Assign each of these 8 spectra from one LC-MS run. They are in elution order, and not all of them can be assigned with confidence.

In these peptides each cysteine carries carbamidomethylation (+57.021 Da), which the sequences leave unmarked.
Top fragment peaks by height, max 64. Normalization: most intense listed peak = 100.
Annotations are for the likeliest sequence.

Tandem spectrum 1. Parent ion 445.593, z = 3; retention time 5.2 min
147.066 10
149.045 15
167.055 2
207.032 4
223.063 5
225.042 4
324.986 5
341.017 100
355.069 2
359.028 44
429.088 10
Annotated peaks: none
First choice: none found

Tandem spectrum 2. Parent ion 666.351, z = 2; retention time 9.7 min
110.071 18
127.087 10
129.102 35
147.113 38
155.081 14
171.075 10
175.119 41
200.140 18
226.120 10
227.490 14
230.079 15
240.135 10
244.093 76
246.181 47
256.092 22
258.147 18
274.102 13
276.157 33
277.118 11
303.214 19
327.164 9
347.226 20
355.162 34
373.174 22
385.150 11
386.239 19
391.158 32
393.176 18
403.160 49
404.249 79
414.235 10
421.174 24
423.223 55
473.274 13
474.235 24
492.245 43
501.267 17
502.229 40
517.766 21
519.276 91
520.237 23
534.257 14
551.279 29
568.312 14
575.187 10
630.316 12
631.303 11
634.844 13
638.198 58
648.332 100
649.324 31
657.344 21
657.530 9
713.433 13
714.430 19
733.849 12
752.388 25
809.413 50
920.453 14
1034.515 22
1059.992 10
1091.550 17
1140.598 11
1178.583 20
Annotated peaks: none
First choice: unknown

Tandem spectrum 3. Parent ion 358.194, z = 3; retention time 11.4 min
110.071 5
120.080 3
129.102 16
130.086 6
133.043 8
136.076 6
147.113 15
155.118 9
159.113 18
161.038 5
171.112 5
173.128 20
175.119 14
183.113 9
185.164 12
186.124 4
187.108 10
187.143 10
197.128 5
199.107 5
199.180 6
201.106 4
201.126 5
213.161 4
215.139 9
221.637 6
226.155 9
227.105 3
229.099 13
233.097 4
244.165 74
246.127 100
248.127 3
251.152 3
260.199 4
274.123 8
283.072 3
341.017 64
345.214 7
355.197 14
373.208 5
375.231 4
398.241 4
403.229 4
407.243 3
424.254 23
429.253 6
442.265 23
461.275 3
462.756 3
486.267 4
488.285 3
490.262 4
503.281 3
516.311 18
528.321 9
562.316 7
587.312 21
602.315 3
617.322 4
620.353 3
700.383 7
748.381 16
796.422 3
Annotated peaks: none
First choice: unknown

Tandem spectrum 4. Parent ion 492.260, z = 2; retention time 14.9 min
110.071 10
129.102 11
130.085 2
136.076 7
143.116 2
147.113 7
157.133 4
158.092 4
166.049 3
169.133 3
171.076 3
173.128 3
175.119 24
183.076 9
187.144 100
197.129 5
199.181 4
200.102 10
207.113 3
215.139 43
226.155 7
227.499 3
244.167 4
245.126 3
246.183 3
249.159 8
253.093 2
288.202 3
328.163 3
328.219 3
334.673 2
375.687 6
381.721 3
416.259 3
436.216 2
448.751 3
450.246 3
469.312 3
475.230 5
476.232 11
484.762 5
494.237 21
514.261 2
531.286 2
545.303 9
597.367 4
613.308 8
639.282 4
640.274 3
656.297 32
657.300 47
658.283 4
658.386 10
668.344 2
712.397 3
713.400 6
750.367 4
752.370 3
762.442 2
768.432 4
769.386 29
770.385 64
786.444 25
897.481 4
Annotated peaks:
136.076: Y immonium
158.092: y1-NH3
175.119: y1
187.144: a2
197.129: b2-H2O
215.139: b2
245.126: y2-NH3
328.219: b3
436.216: y4
475.230: y5-H2O
639.282: y6-NH3
656.297: y6
752.370: y7-NH3
769.386: y7
First choice: TIIYGSSSR (very low); alternatively TIIDQHEK (very low)
More than one peptide fits the precursor and some of the fragments.

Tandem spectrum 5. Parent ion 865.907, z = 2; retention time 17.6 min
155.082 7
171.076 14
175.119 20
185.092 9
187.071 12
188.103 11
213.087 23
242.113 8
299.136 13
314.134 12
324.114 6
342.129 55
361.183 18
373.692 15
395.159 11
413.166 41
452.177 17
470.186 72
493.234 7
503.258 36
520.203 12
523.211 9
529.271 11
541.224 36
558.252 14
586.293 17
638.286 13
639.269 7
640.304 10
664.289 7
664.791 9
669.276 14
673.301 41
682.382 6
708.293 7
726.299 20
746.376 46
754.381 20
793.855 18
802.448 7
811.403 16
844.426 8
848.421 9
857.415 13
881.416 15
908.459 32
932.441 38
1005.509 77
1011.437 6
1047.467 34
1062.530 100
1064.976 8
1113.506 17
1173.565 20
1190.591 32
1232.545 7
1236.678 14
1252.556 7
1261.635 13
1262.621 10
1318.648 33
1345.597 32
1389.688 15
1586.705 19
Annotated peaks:
175.119: y1
185.092: a2
213.087: b2
314.134: a3
324.114: b3-H2O
342.129: b3
452.177: b4-H2O
470.186: b4
1261.635: y10
1389.688: y11
First choice: DPEQQMELNRESVR (very low)

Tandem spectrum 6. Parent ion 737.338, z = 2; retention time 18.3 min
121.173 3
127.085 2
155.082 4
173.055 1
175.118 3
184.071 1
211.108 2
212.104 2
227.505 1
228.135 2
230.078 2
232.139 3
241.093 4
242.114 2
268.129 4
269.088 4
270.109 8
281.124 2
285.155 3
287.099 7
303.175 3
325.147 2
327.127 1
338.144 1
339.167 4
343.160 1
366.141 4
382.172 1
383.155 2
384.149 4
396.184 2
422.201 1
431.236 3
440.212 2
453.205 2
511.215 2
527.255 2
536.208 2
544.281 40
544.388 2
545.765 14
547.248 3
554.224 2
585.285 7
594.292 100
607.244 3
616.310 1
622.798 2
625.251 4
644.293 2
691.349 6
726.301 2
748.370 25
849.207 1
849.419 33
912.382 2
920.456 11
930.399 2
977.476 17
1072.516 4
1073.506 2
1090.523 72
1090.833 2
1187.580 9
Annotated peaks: none
First choice: no confident match

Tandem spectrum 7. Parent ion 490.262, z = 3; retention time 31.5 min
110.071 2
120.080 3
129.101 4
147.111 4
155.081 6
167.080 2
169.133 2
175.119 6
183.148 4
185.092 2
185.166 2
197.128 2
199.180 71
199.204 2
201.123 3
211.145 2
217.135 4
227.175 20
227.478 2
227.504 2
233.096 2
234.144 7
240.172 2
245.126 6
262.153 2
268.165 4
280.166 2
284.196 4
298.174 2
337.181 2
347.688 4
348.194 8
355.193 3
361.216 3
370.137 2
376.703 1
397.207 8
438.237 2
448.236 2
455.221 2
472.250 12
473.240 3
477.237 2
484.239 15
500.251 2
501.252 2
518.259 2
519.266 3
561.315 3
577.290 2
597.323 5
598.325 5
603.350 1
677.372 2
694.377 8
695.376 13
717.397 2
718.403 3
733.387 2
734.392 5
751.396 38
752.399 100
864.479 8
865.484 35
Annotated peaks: none
First choice: no reliable match
Some peaks fit a peptide that may have been co-isolated: ILGPLSYSK [z=2] - y1 147.111, b2 227.175, y2 234.144, b3 284.196, y3 397.207, y4 484.239, y5 597.323, y6 694.377, y7 751.396, y8 864.479

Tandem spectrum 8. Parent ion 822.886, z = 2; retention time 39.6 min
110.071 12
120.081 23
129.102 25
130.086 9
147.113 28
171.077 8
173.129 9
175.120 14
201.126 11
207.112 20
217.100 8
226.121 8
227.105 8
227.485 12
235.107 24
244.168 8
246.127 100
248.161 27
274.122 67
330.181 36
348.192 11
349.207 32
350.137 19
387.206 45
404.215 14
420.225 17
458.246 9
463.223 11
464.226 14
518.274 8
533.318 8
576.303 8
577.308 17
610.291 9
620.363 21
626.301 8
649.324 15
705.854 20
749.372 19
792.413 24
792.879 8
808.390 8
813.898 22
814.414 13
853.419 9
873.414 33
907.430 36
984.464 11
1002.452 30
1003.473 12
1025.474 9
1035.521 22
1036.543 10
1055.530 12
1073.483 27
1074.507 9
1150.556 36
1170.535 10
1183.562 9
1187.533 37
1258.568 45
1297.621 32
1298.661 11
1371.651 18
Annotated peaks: none
First choice: unidentified

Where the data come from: This sample is of Bos taurus origin. Sample conditions: strain: Holstein; material: rumen epithelium. The digesting enzyme was trypsin. Tandem mass spectra were obtained on Q Exactive HF by means of HCD fragmentation.